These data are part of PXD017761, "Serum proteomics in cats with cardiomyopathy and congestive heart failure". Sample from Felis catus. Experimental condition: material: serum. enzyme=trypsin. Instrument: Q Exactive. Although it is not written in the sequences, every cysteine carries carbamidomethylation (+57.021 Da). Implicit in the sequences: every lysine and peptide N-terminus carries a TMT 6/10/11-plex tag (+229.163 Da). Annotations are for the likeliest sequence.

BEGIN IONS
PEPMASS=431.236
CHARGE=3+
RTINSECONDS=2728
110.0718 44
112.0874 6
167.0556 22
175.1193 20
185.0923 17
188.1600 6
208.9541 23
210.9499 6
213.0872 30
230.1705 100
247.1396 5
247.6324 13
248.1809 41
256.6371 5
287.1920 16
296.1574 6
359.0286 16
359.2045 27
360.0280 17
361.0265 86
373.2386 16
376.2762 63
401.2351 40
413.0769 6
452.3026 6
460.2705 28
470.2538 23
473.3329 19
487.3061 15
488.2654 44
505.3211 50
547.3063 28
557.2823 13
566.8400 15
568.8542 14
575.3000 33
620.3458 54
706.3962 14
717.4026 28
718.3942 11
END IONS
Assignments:
376.2762 → y1
505.3211 → y2
620.3458 → y3
717.4026 → y4
359.2045 → y4++
287.1920 → b1
401.2351 → b2
488.2654 → b3
575.3000 → b4
487.3061 → y2-H2O
470.2538 → b3-H2O
373.2386 → a2
460.2705 → a3
547.3063 → a4
185.0923 → int. SP
213.0872 → int. PD
230.1705 → whole tag
Rank 1: GNSSPDEK - 99%
Modified residues: only the fixed ones; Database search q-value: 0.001; Protein: Complement component C6 (C6, A0ABI7YTL9); Location: 459-466; Species: Felis catus; Measured neutral mass: 1290.686 Da; Order taken from the database: none